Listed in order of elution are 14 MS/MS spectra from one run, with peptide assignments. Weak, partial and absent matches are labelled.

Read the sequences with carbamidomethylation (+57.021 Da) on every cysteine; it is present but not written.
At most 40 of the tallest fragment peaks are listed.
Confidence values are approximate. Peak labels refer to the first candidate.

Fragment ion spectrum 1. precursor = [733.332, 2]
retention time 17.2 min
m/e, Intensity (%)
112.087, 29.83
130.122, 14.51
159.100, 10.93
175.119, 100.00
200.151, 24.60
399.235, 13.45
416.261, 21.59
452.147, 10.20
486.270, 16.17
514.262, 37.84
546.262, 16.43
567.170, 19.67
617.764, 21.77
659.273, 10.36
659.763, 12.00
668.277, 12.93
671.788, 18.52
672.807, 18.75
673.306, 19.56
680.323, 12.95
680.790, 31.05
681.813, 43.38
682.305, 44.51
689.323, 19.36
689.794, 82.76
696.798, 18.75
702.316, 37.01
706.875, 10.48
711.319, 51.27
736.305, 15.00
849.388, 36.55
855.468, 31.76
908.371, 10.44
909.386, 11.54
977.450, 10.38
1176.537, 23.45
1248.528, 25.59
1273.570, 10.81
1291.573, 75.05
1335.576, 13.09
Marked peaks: nothing assigned
Suggested sequence: none found

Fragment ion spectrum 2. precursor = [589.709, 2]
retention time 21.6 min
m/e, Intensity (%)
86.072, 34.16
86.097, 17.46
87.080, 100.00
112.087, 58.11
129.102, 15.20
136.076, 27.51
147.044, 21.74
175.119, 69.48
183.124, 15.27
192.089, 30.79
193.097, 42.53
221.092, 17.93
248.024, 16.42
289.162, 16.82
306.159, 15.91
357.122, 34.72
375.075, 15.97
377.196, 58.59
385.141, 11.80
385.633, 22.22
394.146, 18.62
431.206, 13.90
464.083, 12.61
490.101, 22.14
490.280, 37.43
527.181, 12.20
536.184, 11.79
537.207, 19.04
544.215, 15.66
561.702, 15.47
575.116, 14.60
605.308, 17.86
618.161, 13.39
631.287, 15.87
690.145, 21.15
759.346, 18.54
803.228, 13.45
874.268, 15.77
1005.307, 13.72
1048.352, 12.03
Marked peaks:
y1 +R: 175.119
y2 +M: 306.159
y3 +A: 377.196
y4 +L: 490.280
y5 +D: 605.308
b2 +GY: 221.092
a2: 193.097
Imm-L/I: 86.097
Imm-R-NH3: 112.087
Imm-Y: 136.076
Suggested sequence: GYGDQDLAMR with an iron(III) ion in place of three protons (+52.911 Da) (unlocalised) (90%)
Protein's organism: Caulobacter vibrioides

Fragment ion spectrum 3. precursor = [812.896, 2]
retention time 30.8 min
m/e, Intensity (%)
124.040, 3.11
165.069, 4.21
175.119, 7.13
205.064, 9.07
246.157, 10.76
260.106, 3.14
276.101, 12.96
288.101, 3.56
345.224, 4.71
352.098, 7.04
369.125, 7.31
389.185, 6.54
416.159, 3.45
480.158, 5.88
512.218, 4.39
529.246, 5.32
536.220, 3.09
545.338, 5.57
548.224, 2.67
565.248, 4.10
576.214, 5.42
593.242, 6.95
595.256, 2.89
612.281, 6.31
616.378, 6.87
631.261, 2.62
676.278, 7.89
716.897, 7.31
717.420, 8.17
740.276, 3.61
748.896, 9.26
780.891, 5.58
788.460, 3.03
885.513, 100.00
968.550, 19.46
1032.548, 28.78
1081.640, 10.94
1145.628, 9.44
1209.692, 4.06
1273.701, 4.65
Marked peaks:
y1 +R: 175.119
y2 +A: 246.157
y3 +V: 345.224
y5 +SL: 545.338
y6 +A: 616.378
y7 +T: 717.420
y8 +A: 788.460
y9 +P: 885.513
y10 +M[Oxidation]: 1032.548
y11 +L: 1145.628
y12 +Q: 1273.701
b3 +GMM[Dioxidation]: 352.098
b4 +Q: 480.158
b5 +L: 593.242
b6 +M[Oxidation]: 740.276
y10-CH4SO: 968.550
y11-CH4SO: 1081.640
y12-CH4SO: 1209.692
b5-NH3: 576.214
b6-CH4SO: 676.278
a5: 565.248
prec-CH4SO++: 780.891
internal QLM[Oxidation]: 389.185
internal MM[Dioxidation]QL: 536.220
Suggested sequence: GMM[Dioxidation]QLM[Oxidation]PATASLVAR (60%); GM[Dioxidation]MQLM[Oxidation]PATASLVAR (30%)
The doubt is over which residue is modified.
Protein's organism: Caulobacter vibrioides

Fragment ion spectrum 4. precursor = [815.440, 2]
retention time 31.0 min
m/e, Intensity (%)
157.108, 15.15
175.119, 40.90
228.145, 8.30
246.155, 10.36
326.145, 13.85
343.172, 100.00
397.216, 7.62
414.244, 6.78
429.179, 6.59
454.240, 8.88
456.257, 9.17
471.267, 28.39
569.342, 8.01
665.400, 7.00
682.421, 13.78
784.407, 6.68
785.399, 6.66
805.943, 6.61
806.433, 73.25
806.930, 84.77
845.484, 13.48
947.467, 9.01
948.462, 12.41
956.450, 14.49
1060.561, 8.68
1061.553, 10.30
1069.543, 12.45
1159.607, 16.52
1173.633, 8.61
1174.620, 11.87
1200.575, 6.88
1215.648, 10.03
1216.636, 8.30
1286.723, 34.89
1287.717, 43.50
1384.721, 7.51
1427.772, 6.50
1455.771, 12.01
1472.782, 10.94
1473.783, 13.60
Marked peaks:
y1 +R: 175.119
y2 +A: 246.155
y4 +PA: 414.244
y5 +G: 471.267
y8 +GQQ[Deamidated]: 785.399
y9 +Y: 948.462
y10 +L: 1061.553
y11 +L: 1174.620
y12 +I: 1287.717
y14 +AD: 1473.783
b2 +RA: 228.145
b3 +D: 343.172
b4 +I: 456.257
b5 +L: 569.342
b6 +L: 682.421
b7 +Y: 845.484
b10 +GQQ[Deamidated]: 1159.607
b11 +G: 1216.636
b13 +PA: 1384.721
b14 +A: 1455.771
y1-H2O: 157.108
y4-NH3: 397.216
y5-NH3: 454.240
b3-NH3: 326.145
b6-NH3: 665.400
a14: 1427.772
prec-H2O++: 806.433
prec-NH3++: 806.930
Suggested sequence: RADILLYGQQ[Deamidated]GPAAR (80%); RADILLYGQ[Deamidated]QGPAAR (20%)
The doubt is over which residue is modified.
Protein's organism: Caulobacter vibrioides

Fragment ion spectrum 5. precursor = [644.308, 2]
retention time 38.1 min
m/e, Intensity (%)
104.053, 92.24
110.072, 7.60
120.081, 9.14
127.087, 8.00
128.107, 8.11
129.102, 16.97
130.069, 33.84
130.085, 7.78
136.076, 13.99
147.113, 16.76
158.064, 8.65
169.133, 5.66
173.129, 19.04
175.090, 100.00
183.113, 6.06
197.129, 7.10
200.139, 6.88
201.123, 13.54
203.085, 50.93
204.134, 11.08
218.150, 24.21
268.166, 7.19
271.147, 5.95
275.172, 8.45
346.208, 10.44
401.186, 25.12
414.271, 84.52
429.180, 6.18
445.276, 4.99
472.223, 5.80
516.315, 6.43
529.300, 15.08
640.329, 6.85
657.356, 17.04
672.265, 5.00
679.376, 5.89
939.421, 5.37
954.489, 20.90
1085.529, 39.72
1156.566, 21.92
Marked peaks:
y1 +K: 147.113
y2 +A: 218.150
y4 +PV: 414.271
y5 +D: 529.300
y6 +Q: 657.356
y9 +D[Dehydrated]SL: 954.489
y10 +M: 1085.529
y11 +A: 1156.566
b2 +MA: 203.085
y1-H2O: 129.102
y1-NH3: 130.085
y2-H2O: 200.139
y2-NH3: 201.123
y6-NH3: 640.329
a2: 175.090
internal PV-CO: 169.133
internal PV: 197.129
internal PVA: 268.166
internal MD[Dehydrated]SL: 429.180
Imm-M: 104.053
Suggested sequence: MAMD[Dehydrated]SLQDPVAK (70%); MAMDS[Dehydrated]LQDPVAK (15%)
The doubt is over which residue is modified.
Protein's organism: Caulobacter vibrioides

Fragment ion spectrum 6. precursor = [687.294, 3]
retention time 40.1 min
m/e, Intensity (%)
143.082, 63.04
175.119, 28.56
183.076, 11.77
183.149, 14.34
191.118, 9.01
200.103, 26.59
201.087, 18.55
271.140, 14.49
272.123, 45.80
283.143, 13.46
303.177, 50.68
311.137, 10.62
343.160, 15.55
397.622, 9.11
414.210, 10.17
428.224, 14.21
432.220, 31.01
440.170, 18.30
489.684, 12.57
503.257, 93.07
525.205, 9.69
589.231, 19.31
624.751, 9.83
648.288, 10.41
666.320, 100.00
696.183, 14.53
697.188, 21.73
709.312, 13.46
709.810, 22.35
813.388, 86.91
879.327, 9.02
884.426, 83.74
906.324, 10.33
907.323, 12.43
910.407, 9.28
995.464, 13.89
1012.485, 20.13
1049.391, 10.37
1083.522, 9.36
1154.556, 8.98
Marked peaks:
y1 +R: 175.119
y3 +GA: 303.177
y4 +E: 432.220
y5 +A: 503.257
y6 +Y: 666.320
y7 +F: 813.388
y8 +A: 884.426
y9 +Q: 1012.485
y10 +A: 1083.522
y11 +A: 1154.556
b2 +AA: 143.082
b3 +E: 272.123
b4 +A: 343.160
b7 +QGD[Cation:Fe]: 696.183
b9 +PI: 906.324
y4-H2O: 414.210
y9-NH3: 995.464
internal AE-H2O: 183.076
internal AQ: 200.103
internal AE: 201.087
internal AAQ: 271.140
internal FY-CO: 283.143
internal FY: 311.137
Suggested sequence: AAEAQGDPIAAQAFYAEGAR and an iron(III) ion in place of three protons (+52.911 Da), position not fixed by the fragments (90%)
Protein's organism: Caulobacter vibrioides

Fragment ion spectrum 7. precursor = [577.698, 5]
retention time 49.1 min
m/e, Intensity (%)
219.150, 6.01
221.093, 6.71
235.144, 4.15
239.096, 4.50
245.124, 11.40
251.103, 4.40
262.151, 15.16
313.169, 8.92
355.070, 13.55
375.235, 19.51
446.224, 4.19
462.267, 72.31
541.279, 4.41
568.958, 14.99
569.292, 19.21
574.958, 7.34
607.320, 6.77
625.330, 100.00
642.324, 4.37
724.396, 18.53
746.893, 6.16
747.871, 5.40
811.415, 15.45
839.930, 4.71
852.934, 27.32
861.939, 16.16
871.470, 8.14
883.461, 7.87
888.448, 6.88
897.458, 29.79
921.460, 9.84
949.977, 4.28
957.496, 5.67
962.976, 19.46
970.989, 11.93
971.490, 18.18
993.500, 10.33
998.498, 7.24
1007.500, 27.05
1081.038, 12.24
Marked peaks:
y2 +SR: 262.151
y3 +I: 375.235
y4 +S: 462.267
y5 +Y: 625.330
y5++: 313.169
y6 +V: 724.396
y7 +F: 871.470
b2 +GY: 221.093
b17++: 921.460
b19++ +TA: 1007.500
b20++ +F: 1081.038
y2-NH3: 245.124
y5-H2O: 607.320
y16-NH3++: 852.934
b18-H2O++: 962.976
b19-H2O++: 998.498
internal YS: 251.103
Suggested sequence: GYPLLDHHFT[Dehydrated]PRPGAAETAFVYSISR (15%); GYPLLD[Dehydrated]HHFTPRPGAAETAFVYSISR (15%)
The doubt is over which residue is modified.

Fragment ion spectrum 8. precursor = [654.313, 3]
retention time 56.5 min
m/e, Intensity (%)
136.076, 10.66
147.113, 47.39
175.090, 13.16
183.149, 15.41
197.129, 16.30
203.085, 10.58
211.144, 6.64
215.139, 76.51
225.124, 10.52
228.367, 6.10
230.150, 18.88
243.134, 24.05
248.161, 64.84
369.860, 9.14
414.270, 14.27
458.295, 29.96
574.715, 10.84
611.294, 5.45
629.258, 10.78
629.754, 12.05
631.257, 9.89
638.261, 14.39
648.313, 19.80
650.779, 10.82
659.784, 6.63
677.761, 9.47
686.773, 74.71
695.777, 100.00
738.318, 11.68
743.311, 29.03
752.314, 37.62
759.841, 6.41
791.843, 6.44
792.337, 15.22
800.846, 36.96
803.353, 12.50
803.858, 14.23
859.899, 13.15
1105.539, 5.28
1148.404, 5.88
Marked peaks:
y1 +K: 147.113
y2 +T: 248.161
y4 +PI: 458.295
y13++: 759.841
y14++ +S: 803.353
y15++ +L: 859.899
y16+++ +L: 611.294
b2 +EL: 243.134
y2-H2O: 230.150
b2-H2O: 225.124
a2: 215.139
prec-H2O+++: 648.313
Imm-Y: 136.076
y14++ isotope: 803.858
Suggested sequence: ELLSSYQFPGDDIPITK with a calcium ion in place of two protons (+37.947 Da) (unlocalised) (40%)

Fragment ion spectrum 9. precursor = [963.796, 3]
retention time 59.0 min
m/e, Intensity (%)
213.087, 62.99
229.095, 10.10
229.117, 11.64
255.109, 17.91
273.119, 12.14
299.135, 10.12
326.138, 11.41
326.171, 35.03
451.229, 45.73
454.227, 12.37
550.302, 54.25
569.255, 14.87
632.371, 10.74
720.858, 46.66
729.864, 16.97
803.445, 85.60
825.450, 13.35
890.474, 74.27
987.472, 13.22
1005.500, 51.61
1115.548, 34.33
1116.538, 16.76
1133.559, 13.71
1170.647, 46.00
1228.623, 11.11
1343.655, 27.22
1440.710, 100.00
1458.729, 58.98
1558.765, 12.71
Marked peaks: nothing assigned
Suggested sequence: unknown

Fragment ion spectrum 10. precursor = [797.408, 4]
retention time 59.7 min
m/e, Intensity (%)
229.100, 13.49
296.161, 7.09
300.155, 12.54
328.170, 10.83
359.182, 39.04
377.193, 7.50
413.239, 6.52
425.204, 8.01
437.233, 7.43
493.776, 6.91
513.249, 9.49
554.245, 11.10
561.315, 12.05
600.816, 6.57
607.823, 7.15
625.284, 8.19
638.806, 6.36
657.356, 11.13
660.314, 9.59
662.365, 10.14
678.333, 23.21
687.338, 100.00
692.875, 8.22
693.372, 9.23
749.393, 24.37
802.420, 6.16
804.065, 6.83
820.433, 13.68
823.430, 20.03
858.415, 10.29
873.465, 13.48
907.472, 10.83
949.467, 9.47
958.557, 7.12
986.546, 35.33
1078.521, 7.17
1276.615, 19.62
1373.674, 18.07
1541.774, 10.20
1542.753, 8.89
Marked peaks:
y2 +W[Oxidation]R: 377.193
y4 +AI: 561.315
y5 +T: 662.365
y6 +S: 749.393
y7 +A: 820.433
y8 +E: 949.467
y9 +E: 1078.521
y11 +PT: 1276.615
y11++: 638.806
y12 +P: 1373.674
y12++: 687.338
y14 +PA: 1541.774
b7: 802.420
b8 +A: 873.465
b8++: 437.233
b9 +L: 986.546
b9++: 493.776
b11++ +PM: 607.823
b12++ +V: 657.356
b13++ +A: 692.875
b15++ +NF: 823.430
b17++ +PA: 907.472
y2-H2O: 359.182
y12-H2O++: 678.333
internal PM: 229.100
internal PPT: 296.161
internal PMV: 328.170
internal PPTE: 425.204
internal PMVAN: 513.249
internal PPTEE: 554.245
internal PPTEEA: 625.284
internal PMVANF: 660.314
b13++ isotope: 693.372
Suggested sequence: RKGMDTLALPMVANFPAPPTEEASTAIW[Oxidation]R (75%)

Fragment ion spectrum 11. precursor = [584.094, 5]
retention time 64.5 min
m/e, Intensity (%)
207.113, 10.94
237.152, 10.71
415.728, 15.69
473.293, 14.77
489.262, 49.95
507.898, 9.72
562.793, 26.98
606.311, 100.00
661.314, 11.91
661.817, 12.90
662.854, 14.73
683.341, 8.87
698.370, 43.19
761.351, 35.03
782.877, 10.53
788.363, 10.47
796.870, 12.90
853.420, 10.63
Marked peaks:
y4: 473.293
y4++: 237.152
y7++ +ELD: 415.728
y8++ +F: 489.262
y9++ +F: 562.793
y10++ +S: 606.311
y11++ +L: 662.854
y12++ +A: 698.370
b11++: 661.314
b13++ +AE: 761.351
b14++ +A: 796.870
b15++ +L: 853.420
b14-NH3++: 788.363
b11++ isotope: 661.817
Suggested sequence: KIAQWQLVDSNAEALSFFELDAARR with a potassium ion in place of a proton (+37.956 Da); the site is not settled (40%)

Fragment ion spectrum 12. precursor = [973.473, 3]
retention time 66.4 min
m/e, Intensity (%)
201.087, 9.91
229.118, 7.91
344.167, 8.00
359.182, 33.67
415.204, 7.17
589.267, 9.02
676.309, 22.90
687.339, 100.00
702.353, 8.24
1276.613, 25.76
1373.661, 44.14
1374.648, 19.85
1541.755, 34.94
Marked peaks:
y11: 1276.613
y12 +P: 1373.661
y12++: 687.339
y14 +PA: 1541.755
b6: 589.267
b7 +L: 702.353
y2-H2O: 359.182
internal EA: 201.087
internal PM[Oxidation]VA: 415.204
internal PM[Oxidation]VANF: 676.309
Suggested sequence: GMDTLALPM[Oxidation]VANFPAPPTEEASTAIW[Oxidation]R (25%); GMDTLALPM[Oxidation]VANFPAPP[Oxidation]TEEASTAIWR (10%)
The doubt is over which residue is modified.

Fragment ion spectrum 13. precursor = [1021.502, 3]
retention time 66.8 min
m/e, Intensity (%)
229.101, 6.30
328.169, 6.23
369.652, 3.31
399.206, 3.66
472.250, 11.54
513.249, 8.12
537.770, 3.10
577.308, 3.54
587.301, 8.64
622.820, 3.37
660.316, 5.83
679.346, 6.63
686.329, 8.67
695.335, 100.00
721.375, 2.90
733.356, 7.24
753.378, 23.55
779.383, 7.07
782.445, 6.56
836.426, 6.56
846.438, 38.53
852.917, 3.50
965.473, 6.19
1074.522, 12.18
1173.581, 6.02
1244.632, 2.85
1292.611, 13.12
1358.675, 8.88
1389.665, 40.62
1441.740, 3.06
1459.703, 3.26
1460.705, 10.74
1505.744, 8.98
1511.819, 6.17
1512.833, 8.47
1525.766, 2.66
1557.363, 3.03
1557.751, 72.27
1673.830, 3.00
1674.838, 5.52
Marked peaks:
y4: 577.308
y7 +AST: 836.426
y8 +E: 965.473
y11 +PTE: 1292.611
y12 +P: 1389.665
y12++: 695.335
y13 +A: 1460.705
y14 +P: 1557.751
y14++: 779.383
y15++ +F: 852.917
b7: 733.356
b8 +L: 846.438
b9++ +P: 472.250
b10 +M: 1074.522
b10++: 537.770
b11 +V: 1173.581
b11++: 587.301
b12 +A: 1244.632
b12++: 622.820
b13 +N: 1358.675
b14 +F: 1505.744
b14++: 753.378
b16 +PA: 1673.830
y12-H2O++: 686.329
b8-CH4SO: 782.445
b14-CH4SO: 1441.740
internal PM: 229.101
internal PMV: 328.169
internal PMVA: 399.206
internal PMVAN: 513.249
internal PMVANF: 660.316
b16 isotope: 1674.838
Suggested sequence: KGM[Oxidation]DTLALPMVANFPAPPTEEASTAIW[Dioxidation]R (85%)
Calculated monoisotopic mass: 3061.4889 Da | Explained intensity: 93% | Protein's organism: Caulobacter vibrioides

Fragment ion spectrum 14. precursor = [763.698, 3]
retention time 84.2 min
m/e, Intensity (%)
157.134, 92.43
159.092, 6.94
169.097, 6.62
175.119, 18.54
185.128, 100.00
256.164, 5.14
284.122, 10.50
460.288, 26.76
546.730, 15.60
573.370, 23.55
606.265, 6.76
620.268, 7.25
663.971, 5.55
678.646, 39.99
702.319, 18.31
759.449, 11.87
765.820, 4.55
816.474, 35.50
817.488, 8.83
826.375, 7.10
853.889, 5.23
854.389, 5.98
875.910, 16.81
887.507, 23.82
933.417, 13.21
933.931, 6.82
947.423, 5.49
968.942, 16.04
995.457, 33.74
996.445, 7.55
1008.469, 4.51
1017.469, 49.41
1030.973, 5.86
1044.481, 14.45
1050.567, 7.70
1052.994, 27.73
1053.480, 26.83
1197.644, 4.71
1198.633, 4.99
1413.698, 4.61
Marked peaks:
y1 +R: 175.119
y4 +ALT: 460.288
y5 +I: 573.370
y6 +W: 759.449
y7 +G: 816.474
y8 +A: 887.507
y9 +Y: 1050.567
y10 +F: 1197.644
y12 +SE: 1413.698
y14++ +AE[Cation:Ca]: 826.375
y15++ +V: 875.910
y16++ +D: 933.417
y17++ +A: 968.942
y18++ +P: 1017.469
y18+++: 678.646
y19++ +A: 1052.994
b2 +AL: 185.128
b3 +A: 256.164
y18-H2O++: 1008.469
y19-NH3++: 1044.481
a2: 157.134
internal AP: 169.097
internal PAD: 284.122
Imm-W: 159.092
Suggested sequence: ALAPADVAESEFYAGWIALTR with a calcium ion in place of two protons (+37.947 Da); the site is not settled (90%)
Protein's organism: Caulobacter vibrioides

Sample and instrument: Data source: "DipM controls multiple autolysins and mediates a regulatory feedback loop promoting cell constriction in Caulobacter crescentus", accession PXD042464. organism=Caulobacter vibrioides. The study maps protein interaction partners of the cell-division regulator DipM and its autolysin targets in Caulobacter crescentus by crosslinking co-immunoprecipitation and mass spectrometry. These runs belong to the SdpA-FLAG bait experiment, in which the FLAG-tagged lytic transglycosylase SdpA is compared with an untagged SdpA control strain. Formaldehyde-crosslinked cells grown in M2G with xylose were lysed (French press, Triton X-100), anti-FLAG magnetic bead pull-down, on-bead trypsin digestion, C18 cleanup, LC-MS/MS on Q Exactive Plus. Conditions of this sample: strain: NA1000 derivative; material: cells; extract: anti-FLAG co-immunoprecipitation after formaldehyde crosslinking. Protein cleavage by trypsin. Fragmentation was carried out by HCD, with Q Exactive Plus as the instrument.